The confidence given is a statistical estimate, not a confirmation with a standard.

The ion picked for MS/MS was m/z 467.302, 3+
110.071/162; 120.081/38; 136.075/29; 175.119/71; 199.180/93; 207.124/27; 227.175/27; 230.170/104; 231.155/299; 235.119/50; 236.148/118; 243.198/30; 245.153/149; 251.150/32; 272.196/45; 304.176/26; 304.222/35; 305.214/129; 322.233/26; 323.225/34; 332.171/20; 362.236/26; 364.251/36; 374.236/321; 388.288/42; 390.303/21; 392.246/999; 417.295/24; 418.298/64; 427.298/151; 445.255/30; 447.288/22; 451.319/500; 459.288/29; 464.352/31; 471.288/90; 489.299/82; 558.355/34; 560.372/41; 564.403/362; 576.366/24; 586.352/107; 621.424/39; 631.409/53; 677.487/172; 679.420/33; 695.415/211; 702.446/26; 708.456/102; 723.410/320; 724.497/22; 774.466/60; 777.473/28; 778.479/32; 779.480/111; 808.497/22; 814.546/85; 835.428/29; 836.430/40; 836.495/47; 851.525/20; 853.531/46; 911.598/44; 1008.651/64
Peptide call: [TMTpro]-SPPHLIK[TMTpro]
Certainty: 0.95
Assigned peaks: 451.32 -> y1+; 564.40 -> y2+; 677.49 -> y3+; 814.55 -> y4+; 911.60 -> y5+; 1008.65 -> y6+; 392.25 -> b1+; 489.30 -> b2+; 586.35 -> b3+; 723.41 -> b4+; 836.50 -> b5+; 471.29 -> b2-H2O+; 364.25 -> a1+; 558.36 -> a3+; 695.42 -> a4+; 808.50 -> a5+; 199.18 -> internal LI-CO; 207.12 -> internal PH-CO; 227.18 -> internal LI; 235.12 -> internal PH; 251.15 -> internal HL; 332.17 -> internal PPH; 445.26 -> internal PPHL; 110.07 -> immonium H; 305.21 -> intact tag

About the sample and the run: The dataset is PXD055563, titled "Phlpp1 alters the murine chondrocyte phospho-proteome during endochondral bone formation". Sampled organism(s): Mus musculus. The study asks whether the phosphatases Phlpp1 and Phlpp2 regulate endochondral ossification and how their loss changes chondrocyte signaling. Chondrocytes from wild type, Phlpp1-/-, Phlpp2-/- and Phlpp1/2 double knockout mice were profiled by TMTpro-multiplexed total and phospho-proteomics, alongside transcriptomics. Peptides were generated by digestion with trypsin. Note that the instrument was Orbitrap Fusion Lumos.